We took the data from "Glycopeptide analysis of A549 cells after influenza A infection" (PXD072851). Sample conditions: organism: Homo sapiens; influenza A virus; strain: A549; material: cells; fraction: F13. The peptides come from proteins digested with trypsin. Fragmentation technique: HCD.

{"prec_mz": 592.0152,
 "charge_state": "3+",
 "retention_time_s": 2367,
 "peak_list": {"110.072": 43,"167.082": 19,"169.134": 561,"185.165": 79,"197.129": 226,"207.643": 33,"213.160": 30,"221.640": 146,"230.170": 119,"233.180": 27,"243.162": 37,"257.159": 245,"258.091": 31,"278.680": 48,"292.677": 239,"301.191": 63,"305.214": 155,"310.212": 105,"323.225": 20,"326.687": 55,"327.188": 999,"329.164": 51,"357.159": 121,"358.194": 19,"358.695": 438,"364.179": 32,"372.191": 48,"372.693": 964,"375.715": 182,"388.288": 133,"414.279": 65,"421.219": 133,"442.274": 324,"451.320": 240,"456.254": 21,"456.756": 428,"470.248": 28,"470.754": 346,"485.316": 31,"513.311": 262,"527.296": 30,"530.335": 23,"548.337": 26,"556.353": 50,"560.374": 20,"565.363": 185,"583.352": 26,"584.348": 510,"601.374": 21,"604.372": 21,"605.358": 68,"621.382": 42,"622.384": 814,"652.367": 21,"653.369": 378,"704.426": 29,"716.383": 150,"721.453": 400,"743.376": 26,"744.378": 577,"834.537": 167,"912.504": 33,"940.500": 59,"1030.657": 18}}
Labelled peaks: 451.320 -> y1, 565.363 -> y2, 622.384 -> y3, 721.453 -> y4, 834.537 -> y5, 1030.657 -> y7, 442.274 -> b1, 221.640 -> b1(2+), 513.311 -> b2, 257.159 -> b2(2+), 584.348 -> b3, 292.677 -> b3(2+), 744.378 -> b4, 372.693 -> b4(2+), 421.219 -> b5(2+), 940.500 -> b6, 470.754 -> b6(2+), 527.296 -> b7(2+), 548.337 -> y2-NH3, 604.372 -> y3-H2O, 605.358 -> y3-NH3, 704.426 -> y4-NH3, 414.279 -> a1, 485.316 -> a2, 556.353 -> a3, 716.383 -> a4, 912.504 -> a6, 169.134 -> internal PV-CO, 185.165 -> internal VL-CO, 197.129 -> internal PV, 213.160 -> internal VL, 258.091 -> internal C[Carbamidomethyl]P, 310.212 -> internal PVL, 357.159 -> internal C[Carbamidomethyl]PV, 110.072 -> immonium H, 305.214 -> cleaved tag
Peptide: [TMTpro]-HAAC[Carbamidomethyl]PVLVGNK[TMTpro] - firm
PTMs: a TMTpro tag on the N-terminus, carbamidomethylation on C4 and a TMTpro tag on K11 | Monoisotopic mass: 1773.0217 Da | Precursor mass error: +1.2 ppm | Bonds covered: 10 of 10 | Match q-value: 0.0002 | Residues the ladder does not order: none